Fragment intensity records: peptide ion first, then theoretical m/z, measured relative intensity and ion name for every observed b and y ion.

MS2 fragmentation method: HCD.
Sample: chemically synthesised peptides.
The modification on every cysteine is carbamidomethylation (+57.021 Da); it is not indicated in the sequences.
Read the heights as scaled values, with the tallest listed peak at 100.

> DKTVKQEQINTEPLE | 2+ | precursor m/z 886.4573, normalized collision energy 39
148.060 : 17 y1
244.129 : 23 b2
261.145 : 73 y2
345.177 : 19 b3
358.197 : 100 y3
444.245 : 16 b4
479.254 : 3 b8^2
487.240 : 2 y4
572.340 : 8 b5
700.399 : 6 b6
714.372 : 4 y12^2
829.441 : 10 b7
957.500 : 10 b8
1070.584 : 7 b9
1184.627 : 3 b10

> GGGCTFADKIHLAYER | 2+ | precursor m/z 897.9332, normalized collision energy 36
115.050 : 2 b2
172.072 : 6 b3
175.119 : 30 y1
304.162 : 8 y2
332.102 : 8 b4
433.150 : 6 b5
467.225 : 19 y3
515.296 : 4 y8^2
538.262 : 47 y4
580.218 : 4 b6
608.328 : 5 y10^2
651.346 : 38 y5
681.862 : 5 y11^2
732.386 : 4 y12^2
766.282 : 4 b8
788.405 : 100 y6
812.401 : 4 y13^2
840.912 : 2 y14^2
869.422 : 1 y15^2
894.377 : 3 b9
901.489 : 50 y7
1007.461 : 10 b10
1029.584 : 58 y8
1144.611 : 44 y9
1215.648 : 48 y10
1257.604 : 1 b12
1362.716 : 27 y11
1463.764 : 9 y12

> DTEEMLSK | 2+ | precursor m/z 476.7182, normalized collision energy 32
147.113 : 26 y1
217.082 : 47 b2
234.145 : 100 y2
346.124 : 6 b3
347.229 : 46 y3
419.205 : 5 y7^2
475.167 : 6 b4
478.269 : 43 y4
607.312 : 62 y5
736.355 : 85 y6
837.402 : 3 y7